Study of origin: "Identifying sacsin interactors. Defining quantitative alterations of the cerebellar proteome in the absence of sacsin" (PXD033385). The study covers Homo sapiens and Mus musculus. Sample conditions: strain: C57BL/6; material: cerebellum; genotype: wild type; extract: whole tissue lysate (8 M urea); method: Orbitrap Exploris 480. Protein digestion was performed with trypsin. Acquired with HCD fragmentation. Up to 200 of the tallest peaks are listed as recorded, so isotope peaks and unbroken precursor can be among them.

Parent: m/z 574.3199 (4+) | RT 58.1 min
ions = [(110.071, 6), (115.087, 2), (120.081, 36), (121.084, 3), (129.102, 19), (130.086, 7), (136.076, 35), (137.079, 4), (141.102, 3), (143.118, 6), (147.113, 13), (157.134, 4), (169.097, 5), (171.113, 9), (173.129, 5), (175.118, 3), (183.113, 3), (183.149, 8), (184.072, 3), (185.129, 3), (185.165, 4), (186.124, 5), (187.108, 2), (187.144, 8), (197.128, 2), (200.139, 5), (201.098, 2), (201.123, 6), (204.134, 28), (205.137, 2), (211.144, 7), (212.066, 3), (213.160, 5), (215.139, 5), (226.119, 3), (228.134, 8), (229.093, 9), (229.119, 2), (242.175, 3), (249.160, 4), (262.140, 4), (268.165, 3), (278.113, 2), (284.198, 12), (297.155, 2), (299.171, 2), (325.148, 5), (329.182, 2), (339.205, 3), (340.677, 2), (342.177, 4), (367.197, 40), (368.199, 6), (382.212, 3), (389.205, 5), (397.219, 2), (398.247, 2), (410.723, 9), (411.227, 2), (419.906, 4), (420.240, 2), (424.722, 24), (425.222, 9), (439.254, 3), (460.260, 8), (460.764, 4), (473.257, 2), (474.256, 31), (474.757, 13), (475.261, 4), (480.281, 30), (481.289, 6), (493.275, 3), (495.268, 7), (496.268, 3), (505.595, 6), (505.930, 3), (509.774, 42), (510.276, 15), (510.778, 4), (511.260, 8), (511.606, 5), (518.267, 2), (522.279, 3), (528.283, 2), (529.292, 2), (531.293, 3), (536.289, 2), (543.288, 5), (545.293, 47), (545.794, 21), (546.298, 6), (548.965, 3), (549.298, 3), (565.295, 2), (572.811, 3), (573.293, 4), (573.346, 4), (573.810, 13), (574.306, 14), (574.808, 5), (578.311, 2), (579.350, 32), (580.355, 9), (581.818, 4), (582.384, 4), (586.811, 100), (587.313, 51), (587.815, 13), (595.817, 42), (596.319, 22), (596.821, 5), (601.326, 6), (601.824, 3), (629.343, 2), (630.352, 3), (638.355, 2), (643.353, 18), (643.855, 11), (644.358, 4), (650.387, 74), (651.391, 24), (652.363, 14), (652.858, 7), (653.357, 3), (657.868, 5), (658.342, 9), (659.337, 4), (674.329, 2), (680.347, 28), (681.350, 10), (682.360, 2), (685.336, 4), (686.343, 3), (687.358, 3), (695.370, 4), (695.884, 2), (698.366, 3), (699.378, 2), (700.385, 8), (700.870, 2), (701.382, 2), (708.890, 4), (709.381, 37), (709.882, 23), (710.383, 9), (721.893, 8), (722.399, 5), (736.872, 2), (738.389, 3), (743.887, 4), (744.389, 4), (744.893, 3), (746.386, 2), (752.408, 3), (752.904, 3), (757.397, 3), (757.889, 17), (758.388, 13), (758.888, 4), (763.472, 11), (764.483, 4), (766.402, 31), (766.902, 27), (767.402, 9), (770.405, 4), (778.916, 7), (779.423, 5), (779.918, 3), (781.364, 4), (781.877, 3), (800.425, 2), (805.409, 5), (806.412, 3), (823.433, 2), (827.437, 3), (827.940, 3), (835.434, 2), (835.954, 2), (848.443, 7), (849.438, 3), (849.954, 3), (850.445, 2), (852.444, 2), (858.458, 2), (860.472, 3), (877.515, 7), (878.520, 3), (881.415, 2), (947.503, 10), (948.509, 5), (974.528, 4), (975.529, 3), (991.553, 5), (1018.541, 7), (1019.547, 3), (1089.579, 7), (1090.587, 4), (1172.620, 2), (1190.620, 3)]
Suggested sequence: TLGRDHPAVAATLNNLAVLYGK (0.99)
Mods: none; Theoretical neutral mass: 2293.2543 Da; Cleavages seen: 18 of 21; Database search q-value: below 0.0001; Neutral mass: 2293.250 Da; Order taken from the database: T1-L2, G3-D5
Peaks accounted for:
- imm H, 110.071
- y1-H2O, 129.102
- y1-NH3, 130.086
- imm Y, 136.076
- imm Y 13C, 137.079
- int(PA-CO), 141.102
- int(LG-CO), 143.118
- y1, 147.113
- int(LA-CO), 157.134
- int(PA), 169.097
- int(LG), 171.113
- int(LA), 185.129
- int(VL-CO), 185.165
- y2-H2O, 186.124
- y2-NH3, 187.108
- a2, 187.144
- b2-H2O, 197.128
- int(LN-CO), 200.139
- int(NN-CO), 201.098
- y2, 204.134
- y2 13C, 205.137
- int(VL), 213.160
- b2, 215.139
- int(LN), 228.134
- int(NN), 229.093
- int(PAV), 268.165
- int(LAV), 284.198
- int(NLA), 299.171
- int(TLN), 329.182
- int(PAVA), 339.205
- b6(2+), 340.677
- int(LNN), 342.177
- y3, 367.197
- y3 13C, 368.199
- b7(2+), 389.205
- b8(2+), 424.722
- b8(2+) 13C, 425.222
- b14(3+), 473.257
- b9(2+), 474.256
- b9(2+) 13C, 474.757
- b9(2+) 13C2, 475.261
- y4, 480.281
- y4 13C, 481.289
- b10(2+), 509.774
- b10(2+) 13C, 510.276
- b10(2+) 13C2, 510.778
- b11-H2O(2+), 536.289
- b5, 543.288
- b11(2+), 545.293
- b11(2+) 13C, 545.794
- b11(2+) 13C2, 546.298
- b16(3+), 548.965
- b16(3+) 13C, 549.298
- y5, 579.350
- y5 13C, 580.355
- b12-H2O(2+), 586.811
- b12-H2O(2+) 13C, 587.313
- b12-H2O(2+) 13C2, 587.815
- b12(2+), 595.817
- b12(2+) 13C, 596.319
- b12(2+) 13C2, 596.821
- y12-NH3(2+), 630.352
- y6, 650.387
- y6 13C, 651.391
- b13(2+), 652.363
- b6, 680.347
- b6 13C, 681.350
- b14-NH3(2+), 700.870
- b14(2+), 709.381
- b14(2+) 13C, 709.882
- b14(2+) 13C2, 710.383
- b15-H2O(2+), 757.397
- b15-NH3(2+), 757.889
- b15-NH3(2+) 13C, 758.388
- b15-NH3(2+) 13C2, 758.888
- y7, 763.472
- b15(2+), 766.402
- b15(2+) 13C, 766.902
- b15(2+) 13C2, 767.402
- b8, 848.443
- b17-NH3(2+), 849.954
- b17(2+), 858.458
- y8, 877.515
- y8 13C, 878.520
- b9, 947.503
- b9 13C, 948.509
- y9-NH3, 974.528
- y9-NH3 13C, 975.529
- y9, 991.553
- b10, 1018.541
- b10 13C, 1019.547
- b11, 1089.579
- b11 13C, 1090.587
- b12-H2O, 1172.620
- b12, 1190.620